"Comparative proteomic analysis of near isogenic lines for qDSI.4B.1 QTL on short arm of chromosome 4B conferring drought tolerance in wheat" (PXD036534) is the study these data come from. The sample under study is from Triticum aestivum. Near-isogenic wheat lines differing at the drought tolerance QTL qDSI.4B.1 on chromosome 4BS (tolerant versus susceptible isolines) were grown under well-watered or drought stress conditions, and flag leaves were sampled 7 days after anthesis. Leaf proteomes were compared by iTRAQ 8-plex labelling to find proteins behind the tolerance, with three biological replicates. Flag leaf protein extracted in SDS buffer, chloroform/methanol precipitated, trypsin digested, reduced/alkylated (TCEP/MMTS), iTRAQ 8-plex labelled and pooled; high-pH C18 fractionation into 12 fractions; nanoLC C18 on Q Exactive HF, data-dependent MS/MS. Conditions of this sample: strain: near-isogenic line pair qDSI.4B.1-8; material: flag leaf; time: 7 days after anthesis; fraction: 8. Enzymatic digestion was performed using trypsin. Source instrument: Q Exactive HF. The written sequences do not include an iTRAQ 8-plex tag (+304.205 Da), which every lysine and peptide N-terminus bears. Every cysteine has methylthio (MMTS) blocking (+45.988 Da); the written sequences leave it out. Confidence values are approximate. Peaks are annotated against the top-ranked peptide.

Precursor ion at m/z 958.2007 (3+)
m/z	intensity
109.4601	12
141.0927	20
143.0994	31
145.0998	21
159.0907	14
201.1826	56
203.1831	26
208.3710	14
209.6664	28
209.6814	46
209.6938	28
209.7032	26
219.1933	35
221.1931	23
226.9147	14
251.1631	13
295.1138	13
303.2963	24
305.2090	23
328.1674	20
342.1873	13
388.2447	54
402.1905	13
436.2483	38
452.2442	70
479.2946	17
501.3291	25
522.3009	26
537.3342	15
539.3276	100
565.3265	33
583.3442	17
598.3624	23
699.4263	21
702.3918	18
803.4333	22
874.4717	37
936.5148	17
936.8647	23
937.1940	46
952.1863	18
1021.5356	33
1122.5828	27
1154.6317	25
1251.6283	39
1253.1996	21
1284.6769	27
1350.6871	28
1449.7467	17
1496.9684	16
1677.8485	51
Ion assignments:
539.3276,y5
452.2442,b1
1677.8485,y15
937.1940,prec-CH4SO+++ isotope
1251.6283,y11
874.4717,y8
1021.5356,y9
565.3265,b2
1350.6871,y12
1122.5828,y10
522.3009,y5-NH3
501.3291,b2-CH4SO
1154.6317,y18++
936.8647,prec-CH4SO+++
598.3624,b5++
305.2090,intact tag
803.4333,y7
699.4263,b4-CH4SO
328.1674,internal PMV
702.3918,y6
952.1863,prec-H2O+++
1449.7467,y13
537.3342,a2
Peptide matches: {"M[+15.9949]IPTKPMVVETFATYPPLGR": "99%"}
Modifications: oxidation on M1
Molecular formula: C118[13C]14H214N30[15N]2O34S2
Monoisotopic mass: 2871.5852 Da
Error: -1.7 ppm
Share of listed intensity explained: 52%
Backbone bonds with an ion: 12 of 19
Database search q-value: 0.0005